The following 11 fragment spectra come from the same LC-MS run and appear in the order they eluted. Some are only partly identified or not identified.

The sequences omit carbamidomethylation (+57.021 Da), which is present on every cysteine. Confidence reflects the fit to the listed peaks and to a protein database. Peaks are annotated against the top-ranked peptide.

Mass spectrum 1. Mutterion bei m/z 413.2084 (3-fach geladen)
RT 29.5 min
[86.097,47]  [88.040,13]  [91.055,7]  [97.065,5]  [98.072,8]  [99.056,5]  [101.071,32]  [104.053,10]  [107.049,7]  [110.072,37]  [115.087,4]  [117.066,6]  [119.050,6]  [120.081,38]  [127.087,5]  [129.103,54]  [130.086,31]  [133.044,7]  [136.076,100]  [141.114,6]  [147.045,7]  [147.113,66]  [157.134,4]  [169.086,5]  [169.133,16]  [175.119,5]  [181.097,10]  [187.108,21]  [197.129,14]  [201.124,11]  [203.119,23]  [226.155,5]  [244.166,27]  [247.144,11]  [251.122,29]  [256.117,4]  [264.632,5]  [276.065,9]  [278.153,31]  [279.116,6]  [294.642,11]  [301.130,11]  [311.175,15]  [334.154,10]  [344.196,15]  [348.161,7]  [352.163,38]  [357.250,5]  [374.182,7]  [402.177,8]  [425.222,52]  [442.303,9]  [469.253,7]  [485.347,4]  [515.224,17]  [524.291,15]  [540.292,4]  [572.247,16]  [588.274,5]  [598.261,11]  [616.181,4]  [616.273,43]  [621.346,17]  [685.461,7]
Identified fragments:
m/z 147.113: y1 +K
m/z 278.153: y2 +M
m/z 425.222: y3 +F
m/z 524.291: y4 +V
m/z 621.346: y5 +P
m/z 311.175: y5(2+)
m/z 352.163: b3 +DVH
m/z 515.224: b4 +Y
m/z 616.273: b5 +T
m/z 129.103: y1-H2O
m/z 130.086: y1-NH3
m/z 334.154: b3-H2O
m/z 598.261: b5-H2O
m/z 348.161: b6-H2O(2+)
m/z 88.040: a1
m/z 187.108: a2
m/z 588.274: a5
m/z 169.133: internal-PV-CO
m/z 197.129: internal-PV
m/z 247.144: internal-VF
m/z 251.122: internal-FM-CO
m/z 279.116: internal-FM
m/z 301.130: internal-HY
m/z 344.196: internal-PVF
m/z 402.177: internal-HYT
m/z 104.053: imm. M
m/z 110.072: imm. H
m/z 120.081: imm. F
m/z 136.076: imm. Y
Leading candidate: DVHYTPVFMK with an M+1 precursor
Confidence in the match: 99%
Matched intensity: 69%

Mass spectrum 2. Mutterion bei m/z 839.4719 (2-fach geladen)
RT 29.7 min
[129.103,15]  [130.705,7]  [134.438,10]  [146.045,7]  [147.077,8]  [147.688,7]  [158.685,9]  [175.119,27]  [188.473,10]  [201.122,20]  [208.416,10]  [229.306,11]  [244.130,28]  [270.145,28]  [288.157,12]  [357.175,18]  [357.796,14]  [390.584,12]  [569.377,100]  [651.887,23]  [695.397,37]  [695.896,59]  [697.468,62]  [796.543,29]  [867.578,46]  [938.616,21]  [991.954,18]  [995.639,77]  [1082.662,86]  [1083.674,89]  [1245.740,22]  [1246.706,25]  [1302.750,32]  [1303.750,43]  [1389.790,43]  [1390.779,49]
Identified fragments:
m/z 175.119: y1 +R
m/z 569.377: y5
m/z 697.468: y6 +K
m/z 796.543: y7 +V
m/z 867.578: y8 +A
m/z 938.616: y9 +A
m/z 995.639: y10 +G
m/z 1082.662: y11 +S
m/z 1245.740: y12 +Y
m/z 1302.750: y13 +G
m/z 651.887: y13(2+)
m/z 1389.790: y14 +S
m/z 695.397: y14(2+)
m/z 288.157: b3 +SSI
m/z 270.145: b3-H2O
m/z 357.175: b4-H2O
m/z 147.077: a2
m/z 201.122: internal-SI
m/z 695.896: y14(2+)+i
m/z 1083.674: y11+i
m/z 1303.750: y13+i
Leading candidate: SSISGYSGAAVKPIALR with an M+1 precursor
Confidence in the match: 99%
Matched intensity: 79%

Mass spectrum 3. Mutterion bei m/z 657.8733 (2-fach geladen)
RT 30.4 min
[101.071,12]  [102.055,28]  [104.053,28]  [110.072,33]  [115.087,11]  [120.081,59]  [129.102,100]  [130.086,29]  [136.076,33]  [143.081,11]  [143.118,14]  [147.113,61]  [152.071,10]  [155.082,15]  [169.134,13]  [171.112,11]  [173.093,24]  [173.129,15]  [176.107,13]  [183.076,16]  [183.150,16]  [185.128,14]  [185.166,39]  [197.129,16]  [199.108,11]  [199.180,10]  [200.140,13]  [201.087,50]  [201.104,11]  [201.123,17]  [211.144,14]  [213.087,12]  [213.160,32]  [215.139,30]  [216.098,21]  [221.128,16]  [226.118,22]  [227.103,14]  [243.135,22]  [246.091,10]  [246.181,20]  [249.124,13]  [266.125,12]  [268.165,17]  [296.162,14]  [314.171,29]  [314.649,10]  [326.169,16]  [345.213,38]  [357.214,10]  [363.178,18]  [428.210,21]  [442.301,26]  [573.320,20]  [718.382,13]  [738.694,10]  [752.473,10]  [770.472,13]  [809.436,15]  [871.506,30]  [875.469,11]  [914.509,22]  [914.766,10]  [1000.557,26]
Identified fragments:
m/z 147.113: y1 +K
m/z 246.181: y2 +V
m/z 442.301: y4 +PV
m/z 770.472: y7 +ITN
m/z 1000.557: y9 +ET
m/z 201.087: b2 +EA
m/z 314.171: b3 +L
m/z 129.102: y1-H2O
m/z 130.086: y1-NH3
m/z 752.473: y7-H2O
m/z 183.076: b2-H2O
m/z 296.162: b3-H2O
m/z 102.055: a1
m/z 173.093: a2
Leading candidate: EALETITNPVVK with an M+1 precursor
Confidence in the match: 99%
Matched intensity: 33%

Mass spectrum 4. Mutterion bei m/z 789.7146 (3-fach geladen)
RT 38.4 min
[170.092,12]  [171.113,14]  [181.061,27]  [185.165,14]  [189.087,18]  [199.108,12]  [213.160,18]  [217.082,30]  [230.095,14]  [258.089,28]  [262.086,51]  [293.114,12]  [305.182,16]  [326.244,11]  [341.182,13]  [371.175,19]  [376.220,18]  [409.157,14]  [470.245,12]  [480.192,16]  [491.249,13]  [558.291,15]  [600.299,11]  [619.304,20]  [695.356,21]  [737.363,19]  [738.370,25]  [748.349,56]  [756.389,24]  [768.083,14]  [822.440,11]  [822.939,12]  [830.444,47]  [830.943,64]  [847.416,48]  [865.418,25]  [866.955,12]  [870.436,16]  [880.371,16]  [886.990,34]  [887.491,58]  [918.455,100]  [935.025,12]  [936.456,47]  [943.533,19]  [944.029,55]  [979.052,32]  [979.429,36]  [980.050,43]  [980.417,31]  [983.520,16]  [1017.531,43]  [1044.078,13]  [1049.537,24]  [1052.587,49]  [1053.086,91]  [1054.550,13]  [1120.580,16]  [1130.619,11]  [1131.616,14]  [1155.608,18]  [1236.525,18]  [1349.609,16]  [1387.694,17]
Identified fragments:
m/z 305.182: y3 +TGK
m/z 376.220: y4 +A
m/z 491.249: y5 +D
m/z 619.304: y6 +Q
m/z 748.349: y7 +E
m/z 847.416: y8 +V
m/z 918.455: y9 +A
m/z 1017.531: y10 +V
m/z 1130.619: y11 +L
m/z 1387.694: y13 +PC
m/z 217.082: b2 +SE
m/z 880.371: b8
m/z 979.429: b9 +V
m/z 1236.525: b11 +PC
m/z 1349.609: b12 +L
m/z 865.418: b16-H2O(2+)
m/z 189.087: a2
m/z 371.175: internal-PCL
m/z 470.245: internal-VPCL
m/z 1131.616: y11+i
Leading candidate: SEYEEGKGVPCLVAVEQDATGK with an M+1 precursor
Confidence in the match: 99%
Matched intensity: 33%

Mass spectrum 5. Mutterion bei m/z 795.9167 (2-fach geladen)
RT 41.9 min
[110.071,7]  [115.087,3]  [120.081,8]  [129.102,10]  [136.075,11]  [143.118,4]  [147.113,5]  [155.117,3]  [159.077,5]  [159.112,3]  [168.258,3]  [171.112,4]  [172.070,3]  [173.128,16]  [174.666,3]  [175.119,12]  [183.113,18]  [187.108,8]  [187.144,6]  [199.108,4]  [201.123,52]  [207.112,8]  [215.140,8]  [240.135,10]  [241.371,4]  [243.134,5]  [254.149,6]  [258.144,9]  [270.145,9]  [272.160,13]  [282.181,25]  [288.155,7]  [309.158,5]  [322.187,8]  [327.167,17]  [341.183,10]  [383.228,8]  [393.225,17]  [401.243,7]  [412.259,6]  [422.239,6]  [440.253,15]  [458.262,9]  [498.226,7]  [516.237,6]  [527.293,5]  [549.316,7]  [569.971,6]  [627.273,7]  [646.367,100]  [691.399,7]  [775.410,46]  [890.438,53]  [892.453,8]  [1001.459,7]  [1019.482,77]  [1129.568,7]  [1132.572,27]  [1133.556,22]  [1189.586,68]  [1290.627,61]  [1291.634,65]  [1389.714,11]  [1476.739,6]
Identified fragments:
m/z 175.119: y1 +R
m/z 322.187: y2 +F
m/z 393.225: y3 +A
m/z 549.316: y5 +GV
m/z 646.367: y6 +P
m/z 775.410: y7 +E
m/z 890.438: y8 +D
m/z 1019.482: y9 +E
m/z 1132.572: y10 +L
m/z 1189.586: y11 +G
m/z 1290.627: y12 +T
m/z 1389.714: y13 +V
m/z 1476.739: y14 +S
m/z 201.123: b2 +IS
m/z 401.243: b4 +VT
m/z 458.262: b5 +G
m/z 1001.459: y9-H2O
m/z 183.113: b2-H2O
m/z 282.181: b3-H2O
m/z 383.228: b4-H2O
m/z 440.253: b5-H2O
m/z 173.128: a2
m/z 143.118: internal-GL-CO
m/z 159.077: internal-TG
m/z 159.112: internal-SV-CO
m/z 171.112: internal-GL
m/z 187.108: internal-SV
m/z 215.140: internal-LE-CO
m/z 240.135: internal-VTG-H2O
m/z 243.134: internal-LE
m/z 254.149: internal-PGV
m/z 258.144: internal-VTG
m/z 270.145: internal-SVT-H2O
m/z 272.160: internal-TGL
m/z 288.155: internal-SVT
m/z 120.081: imm. F
m/z 1291.634: y12+i
Leading candidate: ISVTGLEDEPGVAFR with an M+1 precursor
Confidence in the match: 99%
Matched intensity: 81%

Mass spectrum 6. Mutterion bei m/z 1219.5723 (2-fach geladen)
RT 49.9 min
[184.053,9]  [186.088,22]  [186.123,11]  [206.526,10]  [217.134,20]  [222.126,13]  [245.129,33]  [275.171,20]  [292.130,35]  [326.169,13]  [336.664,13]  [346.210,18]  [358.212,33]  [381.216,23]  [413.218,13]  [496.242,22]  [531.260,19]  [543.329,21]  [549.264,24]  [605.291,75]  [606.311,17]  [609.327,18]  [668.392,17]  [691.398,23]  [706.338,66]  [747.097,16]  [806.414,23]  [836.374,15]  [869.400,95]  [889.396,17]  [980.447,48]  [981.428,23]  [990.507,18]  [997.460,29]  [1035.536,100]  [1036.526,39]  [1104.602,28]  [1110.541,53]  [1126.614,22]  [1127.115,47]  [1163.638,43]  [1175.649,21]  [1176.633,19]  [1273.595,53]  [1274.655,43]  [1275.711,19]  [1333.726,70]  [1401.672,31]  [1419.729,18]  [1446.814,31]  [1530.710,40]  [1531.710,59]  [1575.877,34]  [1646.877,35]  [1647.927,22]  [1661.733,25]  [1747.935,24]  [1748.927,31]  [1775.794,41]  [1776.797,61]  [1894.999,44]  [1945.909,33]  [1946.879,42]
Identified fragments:
m/z 275.171: y2 +QK
m/z 346.210: y3 +A
m/z 605.291: y6 +GSD
m/z 706.338: y7 +T
m/z 869.400: y8 +Y
m/z 997.460: y9 +Q
m/z 1110.541: y10 +L
m/z 1273.595: y11 +Y
m/z 1401.672: y12 +Q
m/z 1530.710: y13 +E
m/z 1661.733: y14 +M
m/z 1775.794: y15 +N
m/z 1945.909: y17 +GL
m/z 549.264: b5
m/z 980.447: y9-NH3
m/z 531.260: b5-H2O
m/z 413.218: internal-QGLN
m/z 1531.710: y13+i
m/z 1776.797: y15+i
Leading candidate: LSYQGLNMEQYLQYTGSDAQK with an M+1 precursor
Confidence in the match: 90%
Close rivals: LSYQGLN(deam)MEQYLQYTGSDAQK - 5%
Matched intensity: 40%

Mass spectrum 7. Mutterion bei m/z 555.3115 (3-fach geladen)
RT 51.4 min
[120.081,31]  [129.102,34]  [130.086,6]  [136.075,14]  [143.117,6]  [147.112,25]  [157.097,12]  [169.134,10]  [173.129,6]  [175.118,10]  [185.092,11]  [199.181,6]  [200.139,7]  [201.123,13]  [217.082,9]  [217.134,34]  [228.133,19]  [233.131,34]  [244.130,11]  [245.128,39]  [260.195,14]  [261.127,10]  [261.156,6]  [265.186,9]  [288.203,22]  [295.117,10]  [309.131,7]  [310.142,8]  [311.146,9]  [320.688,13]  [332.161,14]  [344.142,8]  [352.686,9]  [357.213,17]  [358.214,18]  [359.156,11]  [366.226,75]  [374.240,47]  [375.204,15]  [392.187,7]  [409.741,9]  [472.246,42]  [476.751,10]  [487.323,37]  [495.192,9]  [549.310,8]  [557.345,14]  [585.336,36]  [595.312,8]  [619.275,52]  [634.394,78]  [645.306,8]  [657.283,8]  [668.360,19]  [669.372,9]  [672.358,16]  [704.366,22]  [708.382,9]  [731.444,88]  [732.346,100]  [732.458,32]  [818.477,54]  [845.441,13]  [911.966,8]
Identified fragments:
m/z 147.112: y1 +K
m/z 260.195: y2 +L
m/z 374.240: y3 +N
m/z 487.323: y4 +I
m/z 634.394: y5 +F
m/z 731.444: y6 +P
m/z 366.226: y6(2+)
m/z 818.477: y7 +S
m/z 409.741: y7(2+)
m/z 261.127: b2 +M(ox)I
m/z 619.275: b5 +KDD
m/z 310.142: b5(2+)
m/z 845.441: b7 +LL
m/z 129.102: y1-H2O
m/z 130.086: y1-NH3
m/z 357.213: y3-NH3
m/z 668.360: b6-CH4SO
m/z 233.131: a2
m/z 157.097: internal-SP-CO
m/z 173.129: internal-LS-CO
m/z 185.092: internal-SP
m/z 200.139: internal-IN-CO
m/z 201.123: internal-LS
m/z 217.134: internal-PF-CO
m/z 228.133: internal-IN
m/z 244.130: internal-KD
m/z 245.128: internal-PF
m/z 332.161: internal-SPF
m/z 344.142: internal-DDL
m/z 358.214: internal-PFI
m/z 359.156: internal-KDD
m/z 375.204: internal-FIN
m/z 585.336: internal-PFINL
m/z 120.081: imm. F
Leading candidate: M(ox)IKDDLLSPFINLK with an M+1 precursor
Confidence in the match: 99%
Matched intensity: 67%

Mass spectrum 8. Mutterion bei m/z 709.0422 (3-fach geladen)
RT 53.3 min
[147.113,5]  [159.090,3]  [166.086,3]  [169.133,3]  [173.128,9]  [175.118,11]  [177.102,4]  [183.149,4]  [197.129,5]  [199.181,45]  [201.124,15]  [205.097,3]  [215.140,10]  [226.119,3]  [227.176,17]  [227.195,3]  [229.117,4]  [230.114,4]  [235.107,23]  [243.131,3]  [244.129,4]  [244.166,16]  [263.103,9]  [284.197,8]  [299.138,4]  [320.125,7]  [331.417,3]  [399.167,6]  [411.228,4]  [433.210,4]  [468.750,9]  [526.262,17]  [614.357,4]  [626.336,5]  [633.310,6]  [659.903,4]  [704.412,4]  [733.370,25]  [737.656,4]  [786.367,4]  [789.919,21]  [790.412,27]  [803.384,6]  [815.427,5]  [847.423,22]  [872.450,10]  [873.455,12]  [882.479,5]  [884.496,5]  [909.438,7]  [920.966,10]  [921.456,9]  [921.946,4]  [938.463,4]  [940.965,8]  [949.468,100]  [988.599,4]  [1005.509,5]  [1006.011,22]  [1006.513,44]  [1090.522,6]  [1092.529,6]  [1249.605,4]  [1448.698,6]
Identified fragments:
m/z 175.118: y1 +R
m/z 468.750: y7(2+)
m/z 526.262: y8(2+) +D
m/z 633.310: y10(2+) +VD
m/z 733.370: y12(2+) +TV
m/z 847.423: y14(2+) +DI
m/z 920.966: y15(2+) +F
m/z 949.468: y16(2+) +G
m/z 1006.011: y17(2+) +L
m/z 227.176: b2 +IL
m/z 284.197: b3 +G
m/z 1448.698: y12-NH3
m/z 199.181: a2
m/z 173.128: internal-TV-CO
m/z 177.102: internal-GF-CO
m/z 197.129: internal-IT-H2O
m/z 201.124: internal-TV
m/z 205.097: internal-GF
m/z 215.140: internal-IT
m/z 229.117: internal-DI
m/z 235.107: internal-FD-CO
m/z 263.103: internal-FD
m/z 320.125: internal-GFD
m/z 433.210: internal-LGFD
m/z 1006.513: y17(2+)+i
Leading candidate: ILGFDITVVDDREEFVTR with an M+1 precursor
Confidence in the match: 99%
Matched intensity: 64%

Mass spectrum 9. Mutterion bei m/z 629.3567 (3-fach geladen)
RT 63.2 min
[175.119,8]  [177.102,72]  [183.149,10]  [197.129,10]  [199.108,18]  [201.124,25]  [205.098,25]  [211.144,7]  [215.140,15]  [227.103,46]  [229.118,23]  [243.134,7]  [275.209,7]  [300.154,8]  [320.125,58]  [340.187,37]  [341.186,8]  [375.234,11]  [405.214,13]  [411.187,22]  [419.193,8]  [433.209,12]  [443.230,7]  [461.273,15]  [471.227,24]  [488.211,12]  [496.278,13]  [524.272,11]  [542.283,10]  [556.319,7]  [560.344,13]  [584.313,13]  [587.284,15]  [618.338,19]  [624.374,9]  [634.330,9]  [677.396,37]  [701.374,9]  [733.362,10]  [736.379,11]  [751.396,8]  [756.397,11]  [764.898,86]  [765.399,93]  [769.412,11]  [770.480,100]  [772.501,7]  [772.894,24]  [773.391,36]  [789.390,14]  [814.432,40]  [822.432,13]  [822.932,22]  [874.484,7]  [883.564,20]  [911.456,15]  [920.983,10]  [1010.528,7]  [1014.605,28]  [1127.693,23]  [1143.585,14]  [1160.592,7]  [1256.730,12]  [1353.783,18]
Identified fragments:
m/z 275.209: y2 +KK
m/z 461.273: y4 +GE
m/z 560.344: y5 +V
m/z 770.480: y7 +PL
m/z 883.564: y8 +I
m/z 1014.605: y9 +M
m/z 1127.693: y10 +I
m/z 1256.730: y11 +E
m/z 1353.783: y12 +P
m/z 677.396: y12(2+)
m/z 205.098: b2 +GF
m/z 320.125: b3 +D
m/z 433.209: b4 +I
m/z 177.102: a2
m/z 405.214: a4
m/z 340.187: internal-PEI
m/z 471.227: internal-PEIM
m/z 496.278: internal-PLVGE
m/z 584.313: internal-PEIMI
m/z 624.374: internal-PLVGEK
Leading candidate: GFDIVPEIMIPLVGEKK with an M+1 precursor
Confidence in the match: 99%
Matched intensity: 42%

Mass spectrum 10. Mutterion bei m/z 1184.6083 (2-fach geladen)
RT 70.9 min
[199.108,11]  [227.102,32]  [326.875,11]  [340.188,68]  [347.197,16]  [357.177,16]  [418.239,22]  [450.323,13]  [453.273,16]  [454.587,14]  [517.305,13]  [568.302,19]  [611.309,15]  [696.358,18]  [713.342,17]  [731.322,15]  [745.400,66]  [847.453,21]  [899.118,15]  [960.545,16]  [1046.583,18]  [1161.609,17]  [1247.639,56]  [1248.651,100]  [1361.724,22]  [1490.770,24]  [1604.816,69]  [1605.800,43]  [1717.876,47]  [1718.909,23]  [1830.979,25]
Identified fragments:
m/z 347.197: y3 +TAR
m/z 418.239: y4 +A
m/z 517.305: y5 +V
m/z 745.400: y7 +PM
m/z 1046.583: y10 +SLT
m/z 1247.639: y12 +SN
m/z 1604.816: y15 +DQ(deam)I
m/z 1717.876: y16 +I
m/z 1830.979: y17 +L
m/z 1605.800: b14-NH3
m/z 199.108: internal-TP
m/z 227.102: internal-PE
m/z 340.188: internal-PEL
m/z 453.273: internal-PELI
m/z 1248.651: y12+i
Leading candidate: YFPELIDQ(deam)ISNSLTPMVATAR with an M+1 precursor
Confidence in the match: 70%
Close rivals: YFPELIDQISNSLTPMVATAR with an M+2 precursor - 15%; another sequence or form - 15%

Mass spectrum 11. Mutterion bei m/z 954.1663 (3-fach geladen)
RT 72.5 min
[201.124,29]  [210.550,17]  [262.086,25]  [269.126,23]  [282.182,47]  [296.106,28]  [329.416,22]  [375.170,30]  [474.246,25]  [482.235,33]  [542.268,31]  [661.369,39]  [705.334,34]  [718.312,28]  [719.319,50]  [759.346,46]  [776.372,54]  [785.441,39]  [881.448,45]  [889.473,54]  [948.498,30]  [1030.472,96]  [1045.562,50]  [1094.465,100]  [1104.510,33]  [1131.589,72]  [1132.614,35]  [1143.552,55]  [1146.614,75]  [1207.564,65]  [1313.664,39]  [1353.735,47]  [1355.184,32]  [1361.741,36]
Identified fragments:
m/z 661.369: y7
m/z 889.473: y9 +ID
m/z 1045.562: y11 +GV
m/z 1146.614: y12 +T
m/z 262.086: b2 +NM(ox)
m/z 375.170: b3 +L
m/z 474.246: b4 +V
m/z 1313.664: b14
Leading candidate: NM(ox)LVAQSGGPSAAINATITGVIDAGLASSR with an M+2 precursor
Confidence in the match: 90%
Matched intensity: 23%

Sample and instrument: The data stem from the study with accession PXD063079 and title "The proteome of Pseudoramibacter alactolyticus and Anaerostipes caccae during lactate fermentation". The study's record names Anaerostipes caccae and Pseudoramibacter alactolyticus. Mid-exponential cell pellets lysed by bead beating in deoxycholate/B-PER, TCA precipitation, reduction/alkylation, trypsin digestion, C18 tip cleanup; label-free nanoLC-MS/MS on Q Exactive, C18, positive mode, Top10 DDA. Proteins were digested with trypsin. Mass spectrometer Q Exactive, fragmentation HCD.